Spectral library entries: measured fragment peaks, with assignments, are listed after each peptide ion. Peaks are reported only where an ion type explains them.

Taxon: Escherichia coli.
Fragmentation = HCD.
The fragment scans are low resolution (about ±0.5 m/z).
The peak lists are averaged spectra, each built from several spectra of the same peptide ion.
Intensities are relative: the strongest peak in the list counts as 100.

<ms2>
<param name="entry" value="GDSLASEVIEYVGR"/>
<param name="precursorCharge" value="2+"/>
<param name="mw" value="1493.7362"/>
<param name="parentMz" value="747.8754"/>
<mass_to_charge>232.2 260.1 345.3 355.2 426.3 494.3 623.4 736.4 737.5 738.8 741.4 835.5 836.4 964.6 983.5 1051.6 1052.6 1122.6 1123.6</mass_to_charge>
<rel_int>19 20 14 19 14 23 21 43 15 28 14 35 14 25 21 100 40 67 33</rel_int>
<label>"y2" "b3" "a4" "b4-H2O" "b5-H2O" "y4" "y5" "y6" "y6 iso1" "precursor-H2O²⁺" "b8-H2O" "y7" "y7 iso1" "y8" "b10-H2O" "y9" "y9 iso1" "y10" "y10 iso1"</label>
</ms2>
Certainty: 0.99